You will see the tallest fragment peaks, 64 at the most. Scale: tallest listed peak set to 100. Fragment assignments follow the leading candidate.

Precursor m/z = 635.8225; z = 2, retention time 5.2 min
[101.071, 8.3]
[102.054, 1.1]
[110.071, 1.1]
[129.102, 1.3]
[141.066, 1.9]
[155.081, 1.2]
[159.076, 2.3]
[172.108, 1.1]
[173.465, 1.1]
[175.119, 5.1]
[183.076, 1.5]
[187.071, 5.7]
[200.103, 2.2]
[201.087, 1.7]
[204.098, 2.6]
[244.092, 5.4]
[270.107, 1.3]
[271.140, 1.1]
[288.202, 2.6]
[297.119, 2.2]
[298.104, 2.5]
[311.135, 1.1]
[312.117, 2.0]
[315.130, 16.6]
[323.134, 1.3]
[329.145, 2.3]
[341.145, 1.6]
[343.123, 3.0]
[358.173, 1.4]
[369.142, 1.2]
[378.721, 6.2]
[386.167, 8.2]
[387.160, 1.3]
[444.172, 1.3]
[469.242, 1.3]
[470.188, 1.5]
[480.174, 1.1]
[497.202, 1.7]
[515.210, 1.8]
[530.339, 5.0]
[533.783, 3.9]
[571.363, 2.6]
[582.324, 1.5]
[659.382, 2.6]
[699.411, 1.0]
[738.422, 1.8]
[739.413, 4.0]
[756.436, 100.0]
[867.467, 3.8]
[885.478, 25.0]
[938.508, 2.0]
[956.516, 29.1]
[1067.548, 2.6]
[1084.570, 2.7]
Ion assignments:
101.071	Imm-Q
102.054	Imm-E
159.076	a2
172.108	internal QA-CO
175.119	y1
183.076	internal AE-H2O
187.071	b2
200.103	internal QA
201.087	internal AE
244.092	internal DQ
288.202	y2
297.119	b3-H2O
298.104	b3-NH3
311.135	internal QAE-H2O
315.130	b3
329.145	internal QAE
358.173	a4
369.142	b4-NH3
378.721	y5^2
386.167	b4
444.172	internal DQAE
469.242	internal PEK(gg)
497.202	b5-H2O
515.210	b5
530.339	y3
533.783	y8-H2O^2
582.324	internal PEK(gg)L
659.382	y4
738.422	y5-H2O
739.413	y5-NH3
756.436	y5
867.467	y6-H2O
885.478	y6
938.508	y7-H2O
956.516	y7
1067.548	y8-NH3
1084.570	y8
ID: ADQAEPEK(gg)LR (99%)
Mods: a diglycine remnant of ubiquitin on K8 | Formula: C52H87N17O20 | Theoretical neutral mass: 1269.6313 Da | Matched intensity: 91% | Backbone bonds with an ion: 8 of 9 | Protein match: Proton-coupled zinc antiporter SLC30A1 (Slc30a1, Q60738) | Protein positions: 199-208 | Species: Mus musculus | Precursor neutral mass: 1269.630 Da | Order not fixed by the main ion series: A1-D2

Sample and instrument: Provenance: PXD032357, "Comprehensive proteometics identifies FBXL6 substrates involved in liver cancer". Derived from Mus musculus. Sample details: material: liver tissue; health: hepatocellular carcinoma. Proteins were proteolysed with trypsin. Fragmentation was carried out by HCD, with Orbitrap Fusion as the instrument.